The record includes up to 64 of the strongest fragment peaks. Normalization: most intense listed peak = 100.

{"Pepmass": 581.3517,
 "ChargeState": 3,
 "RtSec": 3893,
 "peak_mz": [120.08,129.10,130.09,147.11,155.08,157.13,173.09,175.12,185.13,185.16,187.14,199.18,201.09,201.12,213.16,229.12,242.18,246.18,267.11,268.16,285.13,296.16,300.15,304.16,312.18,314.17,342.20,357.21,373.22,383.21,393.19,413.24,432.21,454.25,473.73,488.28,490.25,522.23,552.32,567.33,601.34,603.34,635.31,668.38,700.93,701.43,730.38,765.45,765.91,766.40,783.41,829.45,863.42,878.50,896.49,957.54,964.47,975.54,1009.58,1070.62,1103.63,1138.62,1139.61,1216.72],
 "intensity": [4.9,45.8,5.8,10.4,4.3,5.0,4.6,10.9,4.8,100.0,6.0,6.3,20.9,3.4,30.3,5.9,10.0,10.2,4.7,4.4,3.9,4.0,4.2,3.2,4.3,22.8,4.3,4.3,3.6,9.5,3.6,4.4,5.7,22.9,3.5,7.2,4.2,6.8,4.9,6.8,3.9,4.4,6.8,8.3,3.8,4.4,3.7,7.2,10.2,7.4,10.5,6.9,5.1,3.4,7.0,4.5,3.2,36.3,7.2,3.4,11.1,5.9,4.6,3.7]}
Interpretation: LVEAIIKPFKLDEVK - firm, 99%
Chemical formula: C83H140N18O22 | Calculated mass: 1741.0390 Da | Precursor error: -3.3 ppm | Explained intensity: 67% | Bond coverage: 11 of 14 | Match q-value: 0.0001 | Protein's organism: Nitrospira moscoviensis | Neutral mass: 1741.033 Da | Order not fixed by the main ion series: L1-V2, F9-K10, D12-E13
Fragment assignments:
185.16: a2
129.10: y1-H2O
975.54: y8
213.16: b2
314.17: internal EAI
201.09: internal EA
1103.63: y9
147.11: y1
246.18: y2
242.18: internal IK
765.45: y13 2+
488.28: y8 2+
229.12: internal VE
130.09: y1-NH3
157.13: internal AI-CO
120.08: Imm-F
552.32: y9 2+
185.13: internal AI
173.09: internal EA-CO
957.54: y8-H2O
413.24: b4
603.34: y5
701.43: y12 2+ iso1
342.20: b3
357.21: y3-H2O
300.15: internal VEA
490.25: y4
296.16: internal EAI-H2O
700.93: y12 2+
1216.72: y10
730.38: internal PFKLDE
373.22: internal KPF
878.50: y7
201.12: internal VE-CO
Another precursor seems to contribute: VLPGTHELLDTLAAHR (3+, m/z 581.65): y1 175.12, y2 312.18, y3 383.21, y4 454.25, y5 567.33, y6 668.38, y7 783.41, y8 896.49, y9 1009.58, y10 1138.62

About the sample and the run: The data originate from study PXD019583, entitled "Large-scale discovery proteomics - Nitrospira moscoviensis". Biological source: Nitrospira moscoviensis. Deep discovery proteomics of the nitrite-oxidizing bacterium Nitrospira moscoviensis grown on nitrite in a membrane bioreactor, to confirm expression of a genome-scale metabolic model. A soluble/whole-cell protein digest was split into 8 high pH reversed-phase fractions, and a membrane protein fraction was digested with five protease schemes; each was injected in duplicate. Conditions of this sample: run type: fraction series; strain: M-1; genome: NZ_CP011801.1; material: cells; medium: NOB mineral salts medium with nitrite; setting: membrane bioreactor, steady state; extract: soluble protein fraction, high pH reversed-phase fractionated; fraction: high pH fraction 7. The peptides result from digestion with trypsin. Measured on Q Exactive.